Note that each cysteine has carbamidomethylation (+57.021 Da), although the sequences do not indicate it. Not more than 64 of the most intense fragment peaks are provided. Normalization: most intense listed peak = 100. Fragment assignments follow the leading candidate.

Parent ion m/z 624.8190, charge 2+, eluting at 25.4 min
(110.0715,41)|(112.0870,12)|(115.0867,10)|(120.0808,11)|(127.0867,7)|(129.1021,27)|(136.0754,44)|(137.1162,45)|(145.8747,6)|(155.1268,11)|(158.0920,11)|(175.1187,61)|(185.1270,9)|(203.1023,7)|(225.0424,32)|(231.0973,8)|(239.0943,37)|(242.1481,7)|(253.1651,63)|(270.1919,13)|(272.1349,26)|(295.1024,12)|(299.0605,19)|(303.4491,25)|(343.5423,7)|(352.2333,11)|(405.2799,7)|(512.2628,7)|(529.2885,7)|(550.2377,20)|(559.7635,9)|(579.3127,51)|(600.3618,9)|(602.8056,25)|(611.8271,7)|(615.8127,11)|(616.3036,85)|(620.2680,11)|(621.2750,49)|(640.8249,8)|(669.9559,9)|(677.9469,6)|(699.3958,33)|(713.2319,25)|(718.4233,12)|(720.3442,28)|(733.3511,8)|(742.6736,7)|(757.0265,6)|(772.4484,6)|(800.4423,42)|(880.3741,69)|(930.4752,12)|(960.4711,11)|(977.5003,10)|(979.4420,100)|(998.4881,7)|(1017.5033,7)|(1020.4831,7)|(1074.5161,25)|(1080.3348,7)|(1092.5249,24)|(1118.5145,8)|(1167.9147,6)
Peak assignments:
175.1187 y1 +R
550.2377 y4 +TCN
621.2750 y5 +A
720.3442 y6 +V
880.3741 y7 +C
979.4420 y8 +V
270.1919 b2 +LR
529.2885 b4 +VC
699.3958 b6 +VA
800.4423 b7 +T
960.4711 b8 +C
1074.5161 b9 +N
158.0920 y1-NH3
272.1349 y2-NH3
1118.5145 y9-NH3
559.7635 y9-NH3++
253.1651 b2-NH3
352.2333 b3-NH3
512.2628 b4-NH3
772.4484 a7
615.8127 p-H2O++
616.3036 p-NH3++
112.0870 Imm-R-NH3
Match: LRVCVATCNR
Confidence: 99%
Modified residues: only the fixed ones | Calculated monoisotopic mass: 1247.6227 Da | Intensity explained: 53% | Precursor neutral mass: 1247.623 Da

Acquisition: organism=Homo sapiens. Conditions of this sample: strain: HEK293; material: cells; method: SILAC labelling; fraction: 13. The proteins were cleaved with trypsin. Fragment ions were generated by HCD.